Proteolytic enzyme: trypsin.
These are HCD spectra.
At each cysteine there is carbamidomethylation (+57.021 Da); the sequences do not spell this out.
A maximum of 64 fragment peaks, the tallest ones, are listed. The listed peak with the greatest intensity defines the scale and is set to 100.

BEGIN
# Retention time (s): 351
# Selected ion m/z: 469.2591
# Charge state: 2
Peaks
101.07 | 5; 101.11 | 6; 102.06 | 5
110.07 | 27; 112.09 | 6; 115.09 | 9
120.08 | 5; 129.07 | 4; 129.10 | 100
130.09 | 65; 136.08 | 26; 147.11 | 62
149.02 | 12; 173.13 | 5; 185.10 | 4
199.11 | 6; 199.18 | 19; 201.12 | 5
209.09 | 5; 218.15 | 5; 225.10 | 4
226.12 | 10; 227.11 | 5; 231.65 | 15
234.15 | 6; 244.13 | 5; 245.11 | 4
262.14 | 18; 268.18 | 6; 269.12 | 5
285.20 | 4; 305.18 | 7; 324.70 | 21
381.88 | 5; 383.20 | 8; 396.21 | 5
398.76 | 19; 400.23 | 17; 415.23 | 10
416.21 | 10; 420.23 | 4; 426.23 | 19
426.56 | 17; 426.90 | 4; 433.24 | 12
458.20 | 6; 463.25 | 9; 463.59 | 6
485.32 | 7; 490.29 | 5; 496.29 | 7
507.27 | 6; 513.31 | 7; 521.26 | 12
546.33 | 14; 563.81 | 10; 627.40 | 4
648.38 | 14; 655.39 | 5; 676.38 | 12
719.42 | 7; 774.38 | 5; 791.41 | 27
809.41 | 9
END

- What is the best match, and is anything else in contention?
  KRDIYDK - 99%

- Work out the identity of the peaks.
  101.11 (a1); 112.09 (imm(R-NH3)); 129.10 (y1-H2O); 130.09 (y1-NH3); 136.08 (imm(Y)); 147.11 (y1); 244.13 (y2-H2O); 245.11 (y2-NH3); 262.14 (y2); 268.18 (b2-NH3); 285.20 (b2); 383.20 (b3-NH3); 396.21 (b6^2); 400.23 (b3); 485.32 (a4); 496.29 (b4-NH3); 513.31 (b4); 521.26 (y4-NH3); 648.38 (a5); 676.38 (b5); 774.38 (b6-NH3); 791.41 (b6); 809.41 (y6)